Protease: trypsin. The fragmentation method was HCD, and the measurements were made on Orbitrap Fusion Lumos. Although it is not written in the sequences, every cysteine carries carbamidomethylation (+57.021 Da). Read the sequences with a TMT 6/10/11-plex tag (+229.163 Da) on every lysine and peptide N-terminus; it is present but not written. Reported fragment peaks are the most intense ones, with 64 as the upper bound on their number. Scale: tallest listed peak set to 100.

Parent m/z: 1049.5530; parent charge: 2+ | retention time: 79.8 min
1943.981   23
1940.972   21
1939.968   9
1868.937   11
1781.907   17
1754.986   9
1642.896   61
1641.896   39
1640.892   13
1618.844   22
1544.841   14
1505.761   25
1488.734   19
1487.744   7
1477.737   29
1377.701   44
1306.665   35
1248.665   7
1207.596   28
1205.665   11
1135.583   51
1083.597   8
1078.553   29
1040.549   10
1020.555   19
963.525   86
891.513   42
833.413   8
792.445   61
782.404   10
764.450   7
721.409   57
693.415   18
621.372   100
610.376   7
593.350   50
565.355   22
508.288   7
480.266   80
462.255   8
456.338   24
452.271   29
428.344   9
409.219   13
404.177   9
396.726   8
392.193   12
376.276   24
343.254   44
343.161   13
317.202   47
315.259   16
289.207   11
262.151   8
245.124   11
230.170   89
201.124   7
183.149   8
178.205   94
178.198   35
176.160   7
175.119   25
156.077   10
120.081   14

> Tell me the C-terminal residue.
Arginine, R.

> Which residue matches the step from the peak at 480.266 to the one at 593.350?
That is a gap of 113.084, so it matches leucine or isoleucine (L/I) (residue mass 113.084).

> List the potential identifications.
1. SYIQAVEDLNDLVFSR	99%

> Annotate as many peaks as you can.
m/z 120.08: Imm-F
m/z 175.12: y1
m/z 230.17: cleaved tag
m/z 245.12: y2-NH3
m/z 262.15: y2
m/z 289.21: a1
m/z 317.20: b1
m/z 343.16: internal-DLN
m/z 392.19: y3-NH3
m/z 409.22: y3
m/z 452.27: a2
m/z 462.26: b2-H2O
m/z 480.27: b2
m/z 508.29: y4
m/z 565.36: a3
m/z 593.35: b3
m/z 621.37: y5
m/z 693.42: a4
m/z 721.41: b4
m/z 764.45: a5
m/z 792.45: b5
m/z 833.41: y7-NH3
m/z 891.51: b6
m/z 963.53: y8
m/z 1020.56: b7
m/z 1040.55: parent-H2O++
m/z 1078.55: y9
m/z 1135.58: b8
m/z 1207.60: y10
m/z 1248.67: b9
m/z 1306.67: y11
m/z 1377.70: y12
m/z 1477.74: b11
m/z 1487.74: y13-H2O
m/z 1488.73: y13-NH3
m/z 1505.76: y13
m/z 1618.84: y14
m/z 1781.91: y15

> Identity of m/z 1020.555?
Ion b7 is the peak at m/z 1020.555: the first 7 residues (SYIQAVE), charge 1+.